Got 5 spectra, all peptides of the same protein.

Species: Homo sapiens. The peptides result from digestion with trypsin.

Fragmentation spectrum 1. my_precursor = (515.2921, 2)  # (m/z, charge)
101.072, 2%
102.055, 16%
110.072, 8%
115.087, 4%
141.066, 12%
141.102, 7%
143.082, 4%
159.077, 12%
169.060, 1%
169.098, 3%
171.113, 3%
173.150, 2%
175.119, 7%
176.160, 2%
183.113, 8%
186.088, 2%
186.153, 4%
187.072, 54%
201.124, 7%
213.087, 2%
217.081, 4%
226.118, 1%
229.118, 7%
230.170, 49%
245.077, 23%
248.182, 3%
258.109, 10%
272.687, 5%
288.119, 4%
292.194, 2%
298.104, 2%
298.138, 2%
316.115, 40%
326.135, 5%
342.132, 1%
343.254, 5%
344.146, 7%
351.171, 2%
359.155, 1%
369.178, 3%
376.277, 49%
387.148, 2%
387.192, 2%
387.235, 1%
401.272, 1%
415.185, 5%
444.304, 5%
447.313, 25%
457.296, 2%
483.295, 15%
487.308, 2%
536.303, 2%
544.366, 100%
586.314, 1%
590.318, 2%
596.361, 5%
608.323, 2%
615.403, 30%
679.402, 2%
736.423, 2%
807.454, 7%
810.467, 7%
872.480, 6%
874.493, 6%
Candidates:
- ADEVAPAK[+229.1629], 99%
Labelled peaks: 102.055 (imm E), 141.102 (AP-CO internal), 159.077 (a2), 169.060 (b2-H2O), 169.098 (AP internal), 171.113 (VA internal), 187.072 (b2), 201.124 (EV-CO internal), 217.081 (DE-CO internal), 229.118 (EV internal), 230.170 (cleaved tag), 245.077 (DE internal), 288.119 (a3), 298.104 (b3-H2O), 316.115 (b3), 326.135 (DEV-H2O internal), 344.146 (DEV internal), 376.277 (y1), 415.185 (b4), 447.313 (y2), 544.366 (y3), 615.403 (y4)

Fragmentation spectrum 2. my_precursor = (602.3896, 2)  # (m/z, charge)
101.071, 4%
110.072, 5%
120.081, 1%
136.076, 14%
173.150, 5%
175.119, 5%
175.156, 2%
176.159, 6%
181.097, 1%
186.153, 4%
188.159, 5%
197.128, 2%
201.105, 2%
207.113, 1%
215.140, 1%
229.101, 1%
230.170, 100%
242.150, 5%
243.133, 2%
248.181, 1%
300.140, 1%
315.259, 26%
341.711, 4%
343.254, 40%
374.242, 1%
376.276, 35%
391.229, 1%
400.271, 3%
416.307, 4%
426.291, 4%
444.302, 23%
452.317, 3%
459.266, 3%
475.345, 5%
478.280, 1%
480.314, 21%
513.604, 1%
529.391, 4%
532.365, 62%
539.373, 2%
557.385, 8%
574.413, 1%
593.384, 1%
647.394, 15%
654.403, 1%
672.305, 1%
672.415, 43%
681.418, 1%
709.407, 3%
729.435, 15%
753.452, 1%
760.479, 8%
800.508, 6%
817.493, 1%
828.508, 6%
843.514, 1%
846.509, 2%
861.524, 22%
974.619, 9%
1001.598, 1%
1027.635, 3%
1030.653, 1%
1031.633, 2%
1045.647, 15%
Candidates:
- [+229.1629]-LTLDGVK[+229.1629], 99%
Labelled peaks: 197.128 (TL-H2O internal), 215.140 (TL internal), 230.170 (cleaved tag), 315.259 (a1), 343.254 (b1), 376.276 (y1), 416.307 (a2), 426.291 (b2-H2O), 444.302 (b2), 475.345 (y2), 529.391 (a3), 532.365 (y3), 539.373 (b3-H2O), 557.385 (b3), 593.384 (prec-H2O 2+), 647.394 (y4), 654.403 (b4-H2O), 672.415 (b4), 729.435 (b5), 760.479 (y5), 800.508 (a6), 828.508 (b6), 843.514 (y6-H2O), 861.524 (y6)

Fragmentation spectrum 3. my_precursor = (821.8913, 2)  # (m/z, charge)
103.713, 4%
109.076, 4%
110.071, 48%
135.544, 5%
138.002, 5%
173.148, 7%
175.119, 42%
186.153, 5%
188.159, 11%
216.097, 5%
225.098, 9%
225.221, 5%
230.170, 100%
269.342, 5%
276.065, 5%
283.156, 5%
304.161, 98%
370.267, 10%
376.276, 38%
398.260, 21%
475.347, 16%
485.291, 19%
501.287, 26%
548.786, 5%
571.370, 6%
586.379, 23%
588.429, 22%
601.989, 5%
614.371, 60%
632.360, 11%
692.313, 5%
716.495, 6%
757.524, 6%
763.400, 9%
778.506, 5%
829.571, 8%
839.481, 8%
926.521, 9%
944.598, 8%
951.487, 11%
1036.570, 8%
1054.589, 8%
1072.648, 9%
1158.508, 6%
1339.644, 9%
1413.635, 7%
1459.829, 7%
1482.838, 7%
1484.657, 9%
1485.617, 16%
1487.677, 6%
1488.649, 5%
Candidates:
- [+229.1629]-PASFMTSIC[+57.0215]DER, 99%
Labelled peaks: 175.119 (y1), 230.170 (cleaved tag), 304.161 (y2), 370.267 (a2), 398.260 (b2), 485.291 (b3), 632.360 (b4), 692.313 (y5), 763.400 (b5), 951.487 (b7), 1158.508 (y9), 1339.644 (b10)

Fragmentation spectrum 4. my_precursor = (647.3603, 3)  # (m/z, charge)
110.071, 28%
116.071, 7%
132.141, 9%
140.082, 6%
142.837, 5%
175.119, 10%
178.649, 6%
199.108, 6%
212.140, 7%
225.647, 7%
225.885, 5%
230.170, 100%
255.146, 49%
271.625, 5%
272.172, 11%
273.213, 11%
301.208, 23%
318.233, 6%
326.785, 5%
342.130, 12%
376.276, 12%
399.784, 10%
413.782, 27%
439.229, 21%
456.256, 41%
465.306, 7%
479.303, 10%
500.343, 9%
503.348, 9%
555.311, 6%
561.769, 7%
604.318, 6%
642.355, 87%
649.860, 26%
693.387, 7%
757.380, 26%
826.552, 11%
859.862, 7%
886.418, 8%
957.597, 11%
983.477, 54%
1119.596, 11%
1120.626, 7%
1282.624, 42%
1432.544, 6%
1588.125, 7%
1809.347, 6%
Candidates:
- [+229.1629]-AK[+229.1629]PAMPQ[+0.9840]DSVPSPR, 99%
Labelled peaks: 175.119 (y1), 230.170 (cleaved tag), 255.146 (y2-NH3), 272.172 (y2), 273.213 (a1), 301.208 (b1), 342.130 (PQ[+0.9840]D internal), 413.782 (b4 2+), 439.229 (y4-NH3), 456.256 (y4), 479.303 (b5 2+), 642.355 (y6), 649.860 (b8 2+), 693.387 (b9 2+), 757.380 (y7), 826.552 (b4), 886.418 (y8), 957.597 (b5), 983.477 (y9), 1282.624 (y12)

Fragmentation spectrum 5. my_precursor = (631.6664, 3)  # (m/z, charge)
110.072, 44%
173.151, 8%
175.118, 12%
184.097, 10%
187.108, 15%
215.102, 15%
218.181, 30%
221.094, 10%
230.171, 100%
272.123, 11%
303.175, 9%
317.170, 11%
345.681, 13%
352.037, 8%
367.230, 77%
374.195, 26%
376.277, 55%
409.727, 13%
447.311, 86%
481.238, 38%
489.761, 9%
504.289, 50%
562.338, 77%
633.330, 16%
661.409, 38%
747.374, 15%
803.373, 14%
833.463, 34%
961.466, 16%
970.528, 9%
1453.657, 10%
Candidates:
- [+229.1629]-HHEGGVDVGDVDAK[+229.1629], 99%
Labelled peaks: 110.072 (imm H), 187.108 (VD-CO internal), 215.102 (VD internal), 230.171 (cleaved tag), 272.123 (GVD internal), 317.170 (b3 2+), 345.681 (b4 2+), 367.230 (b1), 374.195 (b5 2+), 376.277 (y1), 447.311 (y2), 481.238 (b7 2+), 504.289 (b2), 562.338 (y3), 633.330 (b3), 661.409 (y4), 747.374 (b5), 833.463 (y6), 961.466 (b7)

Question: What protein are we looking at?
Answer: ATP-citrate synthase (ACLY, P53396).

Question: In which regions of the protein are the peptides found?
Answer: LTLDGVK (76-82), HHEGGVDVGDVDAK (135-148), ADEVAPAK (461-468), AKPAMPQDSVPSPR (470-483), PASFMTSICDER (837-848).

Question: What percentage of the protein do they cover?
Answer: 55 of 1101 residues (5%).